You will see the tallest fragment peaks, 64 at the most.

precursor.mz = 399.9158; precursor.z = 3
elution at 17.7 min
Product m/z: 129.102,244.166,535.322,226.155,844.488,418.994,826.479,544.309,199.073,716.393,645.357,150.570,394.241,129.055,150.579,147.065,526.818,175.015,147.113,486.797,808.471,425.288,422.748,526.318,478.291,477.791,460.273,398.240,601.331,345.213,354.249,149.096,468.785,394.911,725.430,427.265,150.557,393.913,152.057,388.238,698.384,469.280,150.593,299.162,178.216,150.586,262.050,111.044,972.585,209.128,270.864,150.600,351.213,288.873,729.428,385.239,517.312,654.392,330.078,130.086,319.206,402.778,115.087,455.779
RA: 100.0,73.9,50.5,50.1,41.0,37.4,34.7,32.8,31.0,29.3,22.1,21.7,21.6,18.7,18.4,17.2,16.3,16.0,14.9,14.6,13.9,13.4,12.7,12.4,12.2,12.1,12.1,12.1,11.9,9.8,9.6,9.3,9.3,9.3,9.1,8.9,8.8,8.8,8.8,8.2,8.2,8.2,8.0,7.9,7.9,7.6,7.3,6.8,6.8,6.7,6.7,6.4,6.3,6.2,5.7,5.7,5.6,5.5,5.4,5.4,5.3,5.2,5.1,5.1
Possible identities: {"KPKKATGAATPK": 0.99}
Molecular formula: C53H96N16O15
Error: +1.2 ppm
Cleavages seen: 9 of 11
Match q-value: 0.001
Protein: Histone H1.4 (H1-4, P10412)
Residues: 137-148
Protein's organism: Homo sapiens
Identified fragments:
m/z 147.113: y1
m/z 244.166: y2
m/z 345.213: y3
m/z 544.309: y6
m/z 645.357: y7
m/z 716.393: y8
m/z 844.488: y9
m/z 422.748: y9++
m/z 972.585: y10
m/z 486.797: y10++
m/z 535.322: y11++
m/z 226.155: b2
m/z 354.249: b3
m/z 427.265: b9++
m/z 477.791: b10++
m/z 526.318: b11++
m/z 129.102: y1-H2O
m/z 130.086: y1-NH3
m/z 398.240: y4-H2O
m/z 469.280: y5-H2O
m/z 698.384: y8-H2O
m/z 826.479: y9-H2O
m/z 209.128: b2-NH3
m/z 319.206: b6-NH3++
m/z 468.785: b10-H2O++
m/z 517.312: b11-H2O++
m/z 393.913: prec-H2O+++
m/z 394.241: prec-NH3+++
m/z 425.288: internal PKKA
m/z 478.291: b10++ M+1
m/z 526.818: b11++ M+1

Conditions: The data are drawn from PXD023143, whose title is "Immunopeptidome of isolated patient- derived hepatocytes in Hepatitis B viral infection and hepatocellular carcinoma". Sample: Homo sapiens. Conditions of this sample: extract: HLA-I bound peptides (immunoprecipitation). Peptides analyzed as is, no protease digest. The instrument was Orbitrap Fusion Lumos, and the fragmentation method was HCD.